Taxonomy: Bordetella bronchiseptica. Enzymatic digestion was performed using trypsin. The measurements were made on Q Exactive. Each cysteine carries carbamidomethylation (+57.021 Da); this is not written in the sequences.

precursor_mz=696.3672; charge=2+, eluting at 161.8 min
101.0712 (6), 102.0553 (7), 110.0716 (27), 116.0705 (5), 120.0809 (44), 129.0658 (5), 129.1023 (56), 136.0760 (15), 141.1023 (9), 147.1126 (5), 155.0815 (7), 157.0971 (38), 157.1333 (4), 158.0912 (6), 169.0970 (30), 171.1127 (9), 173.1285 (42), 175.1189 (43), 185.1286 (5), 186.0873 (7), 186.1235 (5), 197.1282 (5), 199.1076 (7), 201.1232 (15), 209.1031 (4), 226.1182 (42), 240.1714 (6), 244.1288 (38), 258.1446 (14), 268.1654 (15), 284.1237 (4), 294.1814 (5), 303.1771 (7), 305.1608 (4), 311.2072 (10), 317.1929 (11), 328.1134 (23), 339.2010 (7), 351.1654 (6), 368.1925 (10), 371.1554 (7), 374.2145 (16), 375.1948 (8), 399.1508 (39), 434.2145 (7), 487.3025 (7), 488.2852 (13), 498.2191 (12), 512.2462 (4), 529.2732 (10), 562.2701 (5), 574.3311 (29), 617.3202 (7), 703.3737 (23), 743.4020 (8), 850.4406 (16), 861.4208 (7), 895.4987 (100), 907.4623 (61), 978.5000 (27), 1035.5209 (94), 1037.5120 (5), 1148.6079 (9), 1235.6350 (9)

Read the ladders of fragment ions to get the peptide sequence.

The precursor at m/z 696.3672, charge 2+, has a neutral mass of 1390.720 Da.

y ladder (C-terminus first), start = water + proton (19.018):
y1 175.1189: +156.1011 = R
y2 303.1771: +128.0582 = Q
y3 374.2145: +71.0374 = A
y4 487.3025: +113.0880 = L/I
y5 574.3311: +87.0286 = S
y6 703.3737: +129.0426 = E
y7 850.4406: +147.0669 = F
y8 907.4623: +57.0217 = G
y9 978.5000: +71.0377 = A
y10 1035.5209: +57.0209 = G
y11 1148.6079: +113.0870 = L/I
y12 1235.6350: +87.0271 = S
End of the y ladder to MH+: 156.09 = a mass that would fit R, or G + V

For the b series, read from the N-terminus and start from a proton (1.007):
b(n) 157.0971: +156.0898 = a mass that would fit R, or G + V
b(n) 244.1288: +87.0317 = S

What the steps support is {156.0898}SLGAGFESLAQR; they leave the rest open. I and L are not distinguished.

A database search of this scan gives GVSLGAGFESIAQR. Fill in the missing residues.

GV accounts for the 156.0898 gap (calc. 156.090).
Total: 1390.720 Da calculated, 1390.720 Da from the precursor.

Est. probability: 99%
Peak identities: 101.07 = imm(Q), 102.06 = imm(E), 120.08 = imm(F), 129.07 = int. GA, 129.10 = a2+, 157.10 = b2+, 157.13 = int. IA-CO, 158.09 = y1-NH3+, 171.11 = int. LG, 173.13 = int. SL-CO, 175.12 = y1+, 185.13 = int. IA, 186.09 = int. GAG, 201.12 = int. SL, 226.12 = b3-H2O+, 244.13 = b3+, 258.14 = int. SLG, 303.18 = y2+, 339.20 = b4-H2O+, 374.21 = y3+, 487.30 = y4+, 574.33 = y5+, 703.37 = y6+, 850.44 = y7+, 907.46 = y8+, 978.50 = y9+, 1035.52 = y10+, 1148.61 = y11+, 1235.64 = y12+
Likely co-fragmented peptide: DDPAVPGLVPDAAR/2 at m/z 696.86, with 317.19 = y3+, 328.11 = b3+, 399.15 = b4+, 498.22 = b5+, 529.27 = y5+, 895.50 = y9+